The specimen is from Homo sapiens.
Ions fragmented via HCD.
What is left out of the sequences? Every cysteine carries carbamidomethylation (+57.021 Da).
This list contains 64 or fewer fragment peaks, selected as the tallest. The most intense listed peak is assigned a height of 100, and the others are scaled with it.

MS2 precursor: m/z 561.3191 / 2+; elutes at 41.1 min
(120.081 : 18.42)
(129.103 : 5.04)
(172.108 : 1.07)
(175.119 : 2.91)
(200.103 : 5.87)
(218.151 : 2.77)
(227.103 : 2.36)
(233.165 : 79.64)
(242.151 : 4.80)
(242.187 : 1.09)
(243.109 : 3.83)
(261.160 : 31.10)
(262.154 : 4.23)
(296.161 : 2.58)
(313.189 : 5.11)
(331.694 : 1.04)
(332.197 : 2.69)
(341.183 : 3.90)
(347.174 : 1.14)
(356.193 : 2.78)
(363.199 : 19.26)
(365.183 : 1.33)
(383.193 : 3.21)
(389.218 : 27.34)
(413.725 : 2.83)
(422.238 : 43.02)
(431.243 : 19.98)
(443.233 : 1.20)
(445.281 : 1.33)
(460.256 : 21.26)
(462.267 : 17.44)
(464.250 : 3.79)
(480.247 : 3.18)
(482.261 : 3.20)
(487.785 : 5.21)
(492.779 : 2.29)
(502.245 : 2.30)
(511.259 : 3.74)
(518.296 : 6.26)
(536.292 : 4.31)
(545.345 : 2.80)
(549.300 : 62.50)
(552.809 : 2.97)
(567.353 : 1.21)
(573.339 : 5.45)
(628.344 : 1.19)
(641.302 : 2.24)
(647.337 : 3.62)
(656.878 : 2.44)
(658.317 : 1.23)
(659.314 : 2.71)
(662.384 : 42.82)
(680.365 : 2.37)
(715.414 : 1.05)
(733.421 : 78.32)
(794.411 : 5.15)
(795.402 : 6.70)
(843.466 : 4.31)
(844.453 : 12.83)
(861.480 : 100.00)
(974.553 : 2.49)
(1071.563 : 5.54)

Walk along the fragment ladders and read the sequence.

Precursor m/z 561.3191 at 2+ works out to 1120.624 Da neutral mass.

Starting from water plus a proton (19.018), the y series reads from the C-terminus:
y1 175.119: +156.101 = R
y2 262.154: +87.035 = S
y3 363.199: +101.045 = T
y4 462.267: +99.068 = V
y5 549.300: +87.033 = S
y6 662.384: +113.084 = L/I
y7 733.421: +71.037 = A
y8 861.480: +128.059 = Q
From the last y ion to the intact peptide (MH+): 260.15 = a gap (could be F + L/I, in either order)

Series: b; read from: N-terminus; start: a proton (1.007):
b2 261.160: +260.153 = a gap (could be F + L/I, in either order)
b3 389.218: +128.058 = Q
b4 460.256: +71.038 = A
b5 573.339: +113.083 = L/I

From these steps alone: <260.153>QALSVTSR. L is written for L/I.

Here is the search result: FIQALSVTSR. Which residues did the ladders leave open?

The gap of 260.153 is FI, calculated 260.152.
Its calculated mass is 1120.624 Da, and the precursor gives 1120.624.

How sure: 99%
Peak labels: imm(F) at 120.081 | int. QA-CO at 172.108 | y1 at 175.119 | int. QA at 200.103 | a2 at 233.165 | int. IQ at 242.151 | b2 at 261.160 | y2 at 262.154 | int. IQA at 313.189 | y6^2+ at 331.694 | y3 at 363.199 | b3 at 389.218 | y8-H2O^2+ at 422.238 | y8^2+ at 431.243 | b4-NH3 at 443.233 | b4 at 460.256 | y4 at 462.267 | y9^2+ at 487.785 | a5 at 545.345 | y5 at 549.300 | prec-NH3^2+ at 552.809 | b5 at 573.339 | y6 at 662.384 | y7-H2O at 715.414 | y7 at 733.421 | b8-NH3 at 843.466 | y8-NH3 at 844.453 | y8 at 861.480